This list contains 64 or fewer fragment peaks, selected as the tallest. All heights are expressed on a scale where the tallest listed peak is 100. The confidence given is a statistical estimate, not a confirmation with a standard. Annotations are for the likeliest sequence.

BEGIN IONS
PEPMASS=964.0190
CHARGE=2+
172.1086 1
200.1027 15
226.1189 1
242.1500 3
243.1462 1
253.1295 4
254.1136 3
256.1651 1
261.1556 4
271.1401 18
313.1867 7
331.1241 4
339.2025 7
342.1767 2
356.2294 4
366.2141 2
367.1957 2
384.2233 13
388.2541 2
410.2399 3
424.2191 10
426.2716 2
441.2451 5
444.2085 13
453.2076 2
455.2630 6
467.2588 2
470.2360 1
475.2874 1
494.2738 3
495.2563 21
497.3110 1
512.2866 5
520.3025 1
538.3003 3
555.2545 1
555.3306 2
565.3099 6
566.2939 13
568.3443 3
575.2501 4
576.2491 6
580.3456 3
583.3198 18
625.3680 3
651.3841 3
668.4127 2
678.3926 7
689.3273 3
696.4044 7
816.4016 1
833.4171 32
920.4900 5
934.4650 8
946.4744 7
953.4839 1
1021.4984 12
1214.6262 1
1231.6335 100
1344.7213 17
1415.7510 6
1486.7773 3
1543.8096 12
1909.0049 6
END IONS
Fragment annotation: 261.1556 y(2), 475.2874 y(4), 833.4171 y(7), 934.4650 y(8), 1021.4984 y(9), 1231.6335 y(11), 1344.7213 y(12), 1415.7510 y(13), 1543.8096 y(15), 200.1027 b(2), 271.1401 b(3), 384.2233 b(4), 441.2451 b(5), 512.2866 b(6), 583.3198 b(7), 696.4044 b(8), 356.2294 y(3)-H2O, 253.1295 b(3)-H2O, 254.1136 b(3)-NH3, 366.2141 b(4)-H2O, 367.1957 b(4)-NH3, 424.2191 b(5)-NH3, 494.2738 b(6)-H2O, 495.2563 b(6)-NH3, 565.3099 b(7)-H2O, 566.2939 b(7)-NH3, 678.3926 b(8)-H2O, 172.1086 a(2), 243.1462 a(3), 668.4127 a(8), 242.1500 int ALG, 256.1651 int AAL, 313.1867 int AALG
Match: QAALGAALPISTPC(+57.02)TTINK (0.99)
Modifications: carbamidomethylation on C14 | Formula: C83H143N23O27S | Precursor error: -0.5 ppm | Explained intensity: 78% | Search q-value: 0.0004 | Protein's organism: Nematostella vectensis | Precursor neutral mass: 1926.023 Da | Residues the ladder does not order: Q1-A2, P9-I10, P13-T15, T16-I17, N18-K19

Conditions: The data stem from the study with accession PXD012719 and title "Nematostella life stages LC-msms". The sample comes from Nematostella vectensis. The digest was prepared with trypsin. Instrument of acquisition: Q Exactive. Note that fragments of known charge are reported as if singly charged.